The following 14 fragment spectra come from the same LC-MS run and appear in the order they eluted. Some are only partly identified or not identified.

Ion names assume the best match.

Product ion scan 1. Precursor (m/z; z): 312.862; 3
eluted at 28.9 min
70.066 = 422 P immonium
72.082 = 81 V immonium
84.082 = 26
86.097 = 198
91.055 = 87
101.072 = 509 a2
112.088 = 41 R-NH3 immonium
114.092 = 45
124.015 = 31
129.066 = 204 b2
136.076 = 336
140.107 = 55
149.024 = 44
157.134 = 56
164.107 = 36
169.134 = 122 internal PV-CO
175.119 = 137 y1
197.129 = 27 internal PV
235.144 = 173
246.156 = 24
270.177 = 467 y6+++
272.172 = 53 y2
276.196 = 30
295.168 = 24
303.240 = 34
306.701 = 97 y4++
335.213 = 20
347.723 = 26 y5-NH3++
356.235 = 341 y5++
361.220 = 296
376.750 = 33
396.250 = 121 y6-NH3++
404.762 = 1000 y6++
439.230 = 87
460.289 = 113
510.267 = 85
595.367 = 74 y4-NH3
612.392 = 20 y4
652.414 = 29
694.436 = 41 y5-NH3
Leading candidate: GAPVK(prop)RPR 0.90
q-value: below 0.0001
Organism: Homo sapiens
Order taken from the database: G1-A2, K5-R6

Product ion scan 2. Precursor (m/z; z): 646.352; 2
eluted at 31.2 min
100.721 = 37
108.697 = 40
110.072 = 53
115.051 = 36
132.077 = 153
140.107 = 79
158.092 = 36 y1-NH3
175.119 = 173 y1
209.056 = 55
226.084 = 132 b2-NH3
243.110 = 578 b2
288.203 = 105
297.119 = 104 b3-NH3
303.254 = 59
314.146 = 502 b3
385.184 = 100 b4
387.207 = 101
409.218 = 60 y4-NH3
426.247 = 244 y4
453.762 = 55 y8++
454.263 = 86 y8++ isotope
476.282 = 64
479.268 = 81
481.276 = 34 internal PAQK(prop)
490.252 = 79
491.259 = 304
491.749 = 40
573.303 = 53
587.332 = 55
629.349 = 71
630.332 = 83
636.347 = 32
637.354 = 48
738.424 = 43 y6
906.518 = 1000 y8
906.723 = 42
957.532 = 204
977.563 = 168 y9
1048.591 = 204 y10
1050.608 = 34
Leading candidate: NQAAPAQK(prop)PPGR as its M+1 isotope 0.90
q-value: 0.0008
Organism: Homo sapiens
Order taken from the database: N1-Q2, P5-A6, Q7-K8, P9-G11

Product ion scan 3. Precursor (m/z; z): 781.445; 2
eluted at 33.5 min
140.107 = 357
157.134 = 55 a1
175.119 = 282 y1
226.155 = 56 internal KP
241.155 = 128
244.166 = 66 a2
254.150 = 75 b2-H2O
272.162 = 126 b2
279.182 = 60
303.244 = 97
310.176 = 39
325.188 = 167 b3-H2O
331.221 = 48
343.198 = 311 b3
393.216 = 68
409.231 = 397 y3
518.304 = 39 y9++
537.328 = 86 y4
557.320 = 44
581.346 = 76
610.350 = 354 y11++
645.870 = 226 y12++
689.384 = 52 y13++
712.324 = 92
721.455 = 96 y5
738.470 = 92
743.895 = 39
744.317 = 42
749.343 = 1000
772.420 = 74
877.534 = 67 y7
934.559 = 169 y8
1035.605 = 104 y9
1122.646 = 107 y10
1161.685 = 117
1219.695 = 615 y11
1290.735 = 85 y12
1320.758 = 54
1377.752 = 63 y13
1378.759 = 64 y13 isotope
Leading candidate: K(prop)SAPSTGGVK(prop)KPHR 0.65 / (prop)-KSAPSTGGVK(prop)KPHR 0.20 / another sequence or form 0.15
Organism: Homo sapiens

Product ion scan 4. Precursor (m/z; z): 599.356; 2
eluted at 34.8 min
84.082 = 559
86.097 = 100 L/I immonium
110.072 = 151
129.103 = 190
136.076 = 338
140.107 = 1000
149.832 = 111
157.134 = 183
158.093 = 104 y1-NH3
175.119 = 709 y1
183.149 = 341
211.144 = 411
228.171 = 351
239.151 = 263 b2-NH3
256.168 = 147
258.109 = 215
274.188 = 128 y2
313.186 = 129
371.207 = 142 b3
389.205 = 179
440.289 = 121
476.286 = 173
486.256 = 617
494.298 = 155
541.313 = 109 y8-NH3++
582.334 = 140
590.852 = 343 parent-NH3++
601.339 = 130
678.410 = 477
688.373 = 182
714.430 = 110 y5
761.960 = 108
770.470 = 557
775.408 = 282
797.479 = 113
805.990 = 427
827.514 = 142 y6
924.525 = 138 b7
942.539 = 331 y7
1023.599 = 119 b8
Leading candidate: VRDIQK(prop)QVR 0.90
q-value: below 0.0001
Organism: Homo sapiens
Order taken from the database: V1-R2, Q5-Q7

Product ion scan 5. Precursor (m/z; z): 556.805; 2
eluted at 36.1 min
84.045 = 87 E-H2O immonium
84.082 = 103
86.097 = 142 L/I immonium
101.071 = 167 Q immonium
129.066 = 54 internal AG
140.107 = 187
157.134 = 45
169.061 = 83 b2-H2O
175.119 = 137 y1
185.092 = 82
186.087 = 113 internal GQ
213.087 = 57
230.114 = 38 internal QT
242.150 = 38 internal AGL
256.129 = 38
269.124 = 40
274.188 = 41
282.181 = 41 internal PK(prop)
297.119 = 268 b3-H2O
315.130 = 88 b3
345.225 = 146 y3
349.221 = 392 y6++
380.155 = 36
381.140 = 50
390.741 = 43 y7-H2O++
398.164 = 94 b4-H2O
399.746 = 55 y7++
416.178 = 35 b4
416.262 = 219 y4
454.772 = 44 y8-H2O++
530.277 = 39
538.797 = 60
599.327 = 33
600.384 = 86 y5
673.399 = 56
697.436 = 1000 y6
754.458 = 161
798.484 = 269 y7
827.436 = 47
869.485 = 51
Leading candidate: EGQTPK(prop)AGLR 0.90
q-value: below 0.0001
Organism: Homo sapiens
Order taken from the database: E1-Q3, G8-L9

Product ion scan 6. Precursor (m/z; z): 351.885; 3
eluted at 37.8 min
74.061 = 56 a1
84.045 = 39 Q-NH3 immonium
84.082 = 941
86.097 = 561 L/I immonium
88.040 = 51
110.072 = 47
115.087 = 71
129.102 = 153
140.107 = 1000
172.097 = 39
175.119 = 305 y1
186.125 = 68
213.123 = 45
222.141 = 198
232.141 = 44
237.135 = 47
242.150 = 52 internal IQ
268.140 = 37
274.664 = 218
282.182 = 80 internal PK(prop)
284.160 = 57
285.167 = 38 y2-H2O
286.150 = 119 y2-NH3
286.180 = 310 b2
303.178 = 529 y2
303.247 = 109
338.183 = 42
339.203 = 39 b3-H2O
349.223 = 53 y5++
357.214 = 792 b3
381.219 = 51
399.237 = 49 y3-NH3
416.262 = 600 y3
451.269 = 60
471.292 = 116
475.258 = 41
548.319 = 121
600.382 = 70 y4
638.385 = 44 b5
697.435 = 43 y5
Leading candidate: TK(prop)APK(prop)IQR 0.85 / another sequence or form 0.15
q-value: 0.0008
Organism: Homo sapiens
Order taken from the database: T1-K2

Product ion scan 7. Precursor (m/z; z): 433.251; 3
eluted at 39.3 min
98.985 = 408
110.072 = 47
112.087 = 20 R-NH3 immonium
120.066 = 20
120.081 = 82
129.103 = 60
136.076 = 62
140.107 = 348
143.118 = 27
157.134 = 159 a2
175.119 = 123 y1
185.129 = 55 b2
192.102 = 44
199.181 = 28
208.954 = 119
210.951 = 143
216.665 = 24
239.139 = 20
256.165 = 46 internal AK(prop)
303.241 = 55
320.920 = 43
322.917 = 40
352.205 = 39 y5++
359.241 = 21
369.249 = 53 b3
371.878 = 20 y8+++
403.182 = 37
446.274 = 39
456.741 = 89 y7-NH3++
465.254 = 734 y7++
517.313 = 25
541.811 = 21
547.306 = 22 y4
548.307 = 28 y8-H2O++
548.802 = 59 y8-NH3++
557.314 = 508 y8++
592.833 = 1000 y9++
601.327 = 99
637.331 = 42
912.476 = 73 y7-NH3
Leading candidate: LAK(prop)PERGK(prop)MR 0.90
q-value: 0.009
Organism: Homo sapiens
Order taken from the database: P4-E5, G7-M9

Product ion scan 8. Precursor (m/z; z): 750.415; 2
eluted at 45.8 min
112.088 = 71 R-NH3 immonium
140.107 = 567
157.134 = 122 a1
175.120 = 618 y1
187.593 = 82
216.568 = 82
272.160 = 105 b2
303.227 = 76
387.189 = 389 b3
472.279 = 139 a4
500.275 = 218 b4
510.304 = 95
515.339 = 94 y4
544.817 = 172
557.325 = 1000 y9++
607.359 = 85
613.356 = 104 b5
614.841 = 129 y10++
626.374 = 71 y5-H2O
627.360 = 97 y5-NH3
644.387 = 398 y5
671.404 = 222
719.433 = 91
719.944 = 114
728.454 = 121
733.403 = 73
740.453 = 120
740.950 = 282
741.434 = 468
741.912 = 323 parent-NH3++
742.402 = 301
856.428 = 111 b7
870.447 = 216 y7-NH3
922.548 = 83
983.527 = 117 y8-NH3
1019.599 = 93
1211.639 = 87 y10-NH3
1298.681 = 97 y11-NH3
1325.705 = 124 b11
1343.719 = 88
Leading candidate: K(prop)SDLIQDEALRR 0.85 / another sequence or form 0.15
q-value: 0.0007
Organism: Homo sapiens
Order taken from the database: K1-S2, Q6-D7, A9-R11

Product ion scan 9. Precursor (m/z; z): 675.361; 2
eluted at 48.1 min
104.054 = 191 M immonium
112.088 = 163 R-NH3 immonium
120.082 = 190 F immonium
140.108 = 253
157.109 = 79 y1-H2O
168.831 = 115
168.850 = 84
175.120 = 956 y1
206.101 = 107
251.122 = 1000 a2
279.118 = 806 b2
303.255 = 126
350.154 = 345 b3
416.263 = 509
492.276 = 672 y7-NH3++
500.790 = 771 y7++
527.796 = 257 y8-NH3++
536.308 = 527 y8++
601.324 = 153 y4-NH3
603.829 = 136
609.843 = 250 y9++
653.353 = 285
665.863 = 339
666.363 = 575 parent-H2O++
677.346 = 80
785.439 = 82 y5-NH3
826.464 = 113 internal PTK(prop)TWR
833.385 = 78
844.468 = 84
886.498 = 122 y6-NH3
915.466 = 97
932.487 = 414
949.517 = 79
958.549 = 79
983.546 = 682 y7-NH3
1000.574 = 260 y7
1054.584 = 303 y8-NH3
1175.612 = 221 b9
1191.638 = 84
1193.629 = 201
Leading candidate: MFAPTK(prop)TWRR 0.40 / another sequence or form 0.60

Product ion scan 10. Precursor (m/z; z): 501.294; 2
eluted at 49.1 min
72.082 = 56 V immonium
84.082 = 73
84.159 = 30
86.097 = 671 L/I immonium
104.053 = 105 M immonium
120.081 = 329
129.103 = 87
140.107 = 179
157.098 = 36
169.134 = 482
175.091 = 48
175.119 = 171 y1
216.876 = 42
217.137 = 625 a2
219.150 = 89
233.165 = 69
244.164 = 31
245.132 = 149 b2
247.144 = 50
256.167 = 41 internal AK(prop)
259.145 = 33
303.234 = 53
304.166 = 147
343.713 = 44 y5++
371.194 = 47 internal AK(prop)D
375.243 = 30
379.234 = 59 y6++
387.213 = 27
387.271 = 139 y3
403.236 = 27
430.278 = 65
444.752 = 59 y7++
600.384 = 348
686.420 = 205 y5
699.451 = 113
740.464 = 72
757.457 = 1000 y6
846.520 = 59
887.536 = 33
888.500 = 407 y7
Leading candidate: IMAK(prop)DLVR 0.85 / another sequence or form 0.15
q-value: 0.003
Organism: Homo sapiens
Order taken from the database: K4-D5, L6-V7

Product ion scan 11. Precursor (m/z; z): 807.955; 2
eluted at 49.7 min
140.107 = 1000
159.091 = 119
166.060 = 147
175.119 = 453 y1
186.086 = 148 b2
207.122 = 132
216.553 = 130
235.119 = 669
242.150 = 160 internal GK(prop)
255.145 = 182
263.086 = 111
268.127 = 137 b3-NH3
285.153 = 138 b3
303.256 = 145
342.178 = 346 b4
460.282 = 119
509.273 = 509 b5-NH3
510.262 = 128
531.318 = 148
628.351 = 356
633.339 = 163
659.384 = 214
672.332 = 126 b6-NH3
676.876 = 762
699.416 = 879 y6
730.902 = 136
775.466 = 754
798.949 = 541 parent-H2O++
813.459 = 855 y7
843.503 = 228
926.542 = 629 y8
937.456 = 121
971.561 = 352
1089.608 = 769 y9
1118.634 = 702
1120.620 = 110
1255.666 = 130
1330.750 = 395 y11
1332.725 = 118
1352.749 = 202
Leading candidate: QGVGK(prop)YINPAATK(prop)R 0.90
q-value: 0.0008
Organism: Homo sapiens
Order taken from the database: Q1-G2, P9-K13

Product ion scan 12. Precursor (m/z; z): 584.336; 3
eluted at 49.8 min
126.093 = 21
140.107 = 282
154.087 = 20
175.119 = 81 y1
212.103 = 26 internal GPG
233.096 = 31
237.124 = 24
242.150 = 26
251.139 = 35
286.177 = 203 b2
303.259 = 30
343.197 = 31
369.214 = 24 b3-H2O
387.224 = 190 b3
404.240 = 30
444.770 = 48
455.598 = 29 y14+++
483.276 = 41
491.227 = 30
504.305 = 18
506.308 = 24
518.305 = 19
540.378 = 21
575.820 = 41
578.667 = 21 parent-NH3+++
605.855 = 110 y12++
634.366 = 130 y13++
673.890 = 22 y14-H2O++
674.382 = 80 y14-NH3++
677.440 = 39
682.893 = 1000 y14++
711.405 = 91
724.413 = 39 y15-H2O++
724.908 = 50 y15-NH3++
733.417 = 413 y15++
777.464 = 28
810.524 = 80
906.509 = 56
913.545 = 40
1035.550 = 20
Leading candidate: TK(prop)TPGPGAQSALRALAR 0.40 / another sequence or form 0.60

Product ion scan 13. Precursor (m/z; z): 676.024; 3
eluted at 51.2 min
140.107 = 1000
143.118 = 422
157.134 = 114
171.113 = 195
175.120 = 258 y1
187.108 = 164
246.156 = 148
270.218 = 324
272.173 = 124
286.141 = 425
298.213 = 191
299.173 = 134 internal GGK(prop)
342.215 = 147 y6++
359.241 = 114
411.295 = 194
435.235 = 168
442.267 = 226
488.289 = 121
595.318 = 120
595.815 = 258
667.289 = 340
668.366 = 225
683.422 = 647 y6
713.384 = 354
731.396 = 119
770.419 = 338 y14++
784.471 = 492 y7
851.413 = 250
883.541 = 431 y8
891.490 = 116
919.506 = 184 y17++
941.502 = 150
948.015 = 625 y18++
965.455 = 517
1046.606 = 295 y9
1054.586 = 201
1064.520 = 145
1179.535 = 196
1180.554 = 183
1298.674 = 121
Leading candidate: MGGGK(prop)GAIDHYVTPVK(prop)AGR 0.85 / another sequence or form 0.15
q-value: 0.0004
Organism: Homo sapiens
Order taken from the database: G3-K5, G6-H10, P14-G18

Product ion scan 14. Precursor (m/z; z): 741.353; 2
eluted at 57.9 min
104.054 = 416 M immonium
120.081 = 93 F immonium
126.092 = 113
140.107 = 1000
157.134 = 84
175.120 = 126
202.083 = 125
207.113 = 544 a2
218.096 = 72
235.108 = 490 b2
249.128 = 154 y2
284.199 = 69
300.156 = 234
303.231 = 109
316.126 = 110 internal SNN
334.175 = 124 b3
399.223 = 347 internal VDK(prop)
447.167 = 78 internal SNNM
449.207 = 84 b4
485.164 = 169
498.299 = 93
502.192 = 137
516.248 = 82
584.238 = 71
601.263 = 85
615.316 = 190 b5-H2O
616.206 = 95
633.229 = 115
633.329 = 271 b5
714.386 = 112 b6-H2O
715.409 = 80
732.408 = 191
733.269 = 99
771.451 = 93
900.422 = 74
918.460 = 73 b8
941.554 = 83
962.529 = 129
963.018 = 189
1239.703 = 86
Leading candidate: SFVDK(prop)VGESNNMV 0.90
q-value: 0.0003
Organism: Homo sapiens
Order taken from the database: S1-F2, V6-E8, S9-N11, M12-V13

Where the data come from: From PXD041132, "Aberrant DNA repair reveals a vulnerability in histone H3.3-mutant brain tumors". The sample was obtained from Homo sapiens. Conditions of this sample: strain: U2OS; material: cells (histone gel bands from total extract). Proteolysis was carried out with trypsin. Instrument = Q Exactive HF; fragmentation = HCD.